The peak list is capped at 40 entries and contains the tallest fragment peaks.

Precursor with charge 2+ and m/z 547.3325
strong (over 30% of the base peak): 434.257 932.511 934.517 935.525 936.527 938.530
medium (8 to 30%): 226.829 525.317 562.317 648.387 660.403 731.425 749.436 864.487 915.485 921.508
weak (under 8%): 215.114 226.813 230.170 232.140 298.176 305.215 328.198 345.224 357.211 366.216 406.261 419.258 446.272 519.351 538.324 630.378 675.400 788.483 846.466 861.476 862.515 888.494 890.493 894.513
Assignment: (+304.21)-EITTLGR [strong]
Modifications: a TMTpro tag on the N-terminus
Monoisotopic mass: 1092.6464 Da
Mass error: +3.7 ppm
Share of listed intensity explained: 25%
Bonds covered: 4 of 6
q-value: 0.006
Neutral mass: 1092.650 Da
Order taken from the database: I2-T3, G6-R7
Marked peaks: 232.140 y2 +GR | 345.224 y3 +L | 446.272 y4 +T | 660.403 y6 +IT | 434.257 b1 +(+304.21)-E | 648.387 b3 +IT | 749.436 b4 +T | 862.515 b5 +L | 215.114 y2-NH3 | 328.198 y3-NH3 | 630.378 b3-H2O | 731.425 b4-H2O | 406.261 a1 | 519.351 a2 | 538.324 parent-H2O²⁺ | 305.215 intact tag

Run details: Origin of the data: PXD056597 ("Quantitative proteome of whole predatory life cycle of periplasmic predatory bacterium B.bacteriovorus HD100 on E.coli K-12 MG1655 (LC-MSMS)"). The biological material was derived from Bdellovibrio bacteriovorus HD100. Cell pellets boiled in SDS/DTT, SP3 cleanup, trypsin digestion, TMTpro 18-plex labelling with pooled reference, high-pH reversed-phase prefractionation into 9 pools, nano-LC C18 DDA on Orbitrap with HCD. Experimental condition: strain: HD100 and K-12 MG1655; material: cell pellet; genotype: wild type; medium: Ca/HEPES buffer. enzyme=trypsin. Tandem mass spectra were obtained on Orbitrap Fusion Lumos.